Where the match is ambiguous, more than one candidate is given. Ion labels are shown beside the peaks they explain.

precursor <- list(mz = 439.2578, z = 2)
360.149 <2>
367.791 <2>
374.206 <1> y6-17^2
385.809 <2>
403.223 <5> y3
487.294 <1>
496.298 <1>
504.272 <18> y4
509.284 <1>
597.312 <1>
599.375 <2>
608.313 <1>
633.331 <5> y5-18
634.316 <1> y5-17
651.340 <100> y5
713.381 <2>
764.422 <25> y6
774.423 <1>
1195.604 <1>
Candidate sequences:
1. LLFTEVR - 0.99
Formula: C41H68N10O11
Theoretical neutral mass: 876.5069 Da
Share of listed intensity explained: 89%
Cleavages seen: 4 of 6
Protein: Letm1 RBD domain-containing protein (PDIGIT_LOCUS2231, A0A9W4U4E5)
Residues: 156-162
Taxon: Periconia digitata
Observed mass: 876.501 Da

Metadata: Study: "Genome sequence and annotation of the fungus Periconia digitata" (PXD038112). Sample origin: Periconia digitata. Sample details: strain: Y3 (CNCM I-4278); material: mycelium. Digestion was done with trypsin. Measurements were performed with timsTOF Pro as the instrument.